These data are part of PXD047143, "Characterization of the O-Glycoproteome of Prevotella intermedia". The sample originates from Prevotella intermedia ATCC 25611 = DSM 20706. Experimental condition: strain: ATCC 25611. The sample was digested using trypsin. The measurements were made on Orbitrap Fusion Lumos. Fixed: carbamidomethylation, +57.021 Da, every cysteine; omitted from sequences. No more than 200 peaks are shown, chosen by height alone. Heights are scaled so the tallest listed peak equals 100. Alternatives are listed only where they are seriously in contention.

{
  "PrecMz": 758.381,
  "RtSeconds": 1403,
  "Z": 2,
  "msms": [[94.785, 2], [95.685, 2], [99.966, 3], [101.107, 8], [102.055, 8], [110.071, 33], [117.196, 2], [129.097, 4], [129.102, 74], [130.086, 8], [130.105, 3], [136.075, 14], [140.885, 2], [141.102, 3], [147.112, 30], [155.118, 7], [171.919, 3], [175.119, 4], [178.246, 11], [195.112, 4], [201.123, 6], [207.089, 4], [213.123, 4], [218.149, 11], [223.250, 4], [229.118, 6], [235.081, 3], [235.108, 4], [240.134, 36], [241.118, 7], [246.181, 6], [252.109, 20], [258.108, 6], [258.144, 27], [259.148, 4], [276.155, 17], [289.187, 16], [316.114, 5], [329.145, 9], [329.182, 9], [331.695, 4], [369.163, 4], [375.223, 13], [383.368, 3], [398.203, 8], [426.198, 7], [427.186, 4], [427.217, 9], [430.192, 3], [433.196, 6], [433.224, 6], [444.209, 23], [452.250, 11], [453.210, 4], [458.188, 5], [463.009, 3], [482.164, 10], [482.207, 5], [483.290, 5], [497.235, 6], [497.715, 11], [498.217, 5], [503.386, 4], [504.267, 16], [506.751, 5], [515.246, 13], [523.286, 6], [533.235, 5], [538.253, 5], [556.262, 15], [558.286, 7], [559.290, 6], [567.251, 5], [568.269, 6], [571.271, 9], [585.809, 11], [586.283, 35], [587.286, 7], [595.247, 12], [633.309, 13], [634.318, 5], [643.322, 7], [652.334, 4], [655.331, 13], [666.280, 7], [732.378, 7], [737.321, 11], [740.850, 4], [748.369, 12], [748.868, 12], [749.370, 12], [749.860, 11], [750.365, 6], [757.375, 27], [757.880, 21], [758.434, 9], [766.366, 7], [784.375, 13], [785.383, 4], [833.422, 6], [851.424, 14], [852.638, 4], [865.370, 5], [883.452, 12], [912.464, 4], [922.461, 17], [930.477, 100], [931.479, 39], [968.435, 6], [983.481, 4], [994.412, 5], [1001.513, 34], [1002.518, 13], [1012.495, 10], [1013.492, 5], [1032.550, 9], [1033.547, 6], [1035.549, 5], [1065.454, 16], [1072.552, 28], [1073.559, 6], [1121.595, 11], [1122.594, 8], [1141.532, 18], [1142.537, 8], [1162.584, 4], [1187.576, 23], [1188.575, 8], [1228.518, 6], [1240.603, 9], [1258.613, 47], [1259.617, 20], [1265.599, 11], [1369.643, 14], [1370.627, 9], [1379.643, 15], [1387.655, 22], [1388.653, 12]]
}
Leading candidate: KEADAAPTVEEVEK
Probability: 99%
Competing matches: none close
Modified residues: none | Molecular formula: C64H106N16O26 | Monoisotopic mass: 1514.7464 Da | Backbone bonds with an ion: 13 of 13 | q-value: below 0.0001 | Neutral mass: 1514.747 Da | Residues whose order the peaks leave open: none
Fragment matches: y8 = 930.477 | y1-H2O = 129.102 | y12 = 1258.613 | y8 13C = 931.479 | b2-H2O = 240.134 | b6 = 586.283 | y9 = 1001.513 | y1 = 147.112 | y10 = 1072.552 | b2 = 258.144 | b4 = 444.209 | y11 = 1187.576 | y13 = 1387.655 | y12 13C = 1259.617 | b11 = 1141.532 | y2 = 276.155 | y4 = 504.267 | int(PTVEE) = 556.262 | b13 = 1369.643 | y3 = 375.223 | b5 = 515.246 | int(PTVEEV) = 655.331 | y9 13C = 1002.518 | y5 = 633.309 | b8 = 784.375 | y13 13C = 1388.653 | b9 = 883.452 | p-NH3++ = 749.860 | b10 = 1012.495 | b12 = 1240.603 | b3 = 329.182 | b11++ = 571.271 | y13-NH3 = 1370.627 | int(ADAA) = 329.145 | int(PTVE) = 427.217 | y1-NH3 = 130.086 | imm(E) = 102.055 | b11 13C = 1142.537 | y11 13C = 1188.575 | a1 = 101.107 | b8-H2O = 766.366 | b6 13C = 587.286 | b2-NH3 = 241.118 | a6 = 558.286 | b4-H2O = 426.198 | y6 = 732.378 | y7 = 833.422 | int(ADA) = 258.108 | p-NH3++ 13C = 750.365 | b6-H2O = 568.269 | b5-H2O = 497.235 | y10 13C = 1073.559 | int(TV) = 201.123 | b9-H2O++ = 433.224 | int(VE) = 229.118 | b10++ = 506.751 | y5 13C = 634.318 | b10 13C = 1013.492 | int(EAD) = 316.114 | b8 13C = 785.383 | y8-H2O = 912.464 | b2 13C = 259.148 | b4-NH3 = 427.186 | y1-H2O 13C = 130.105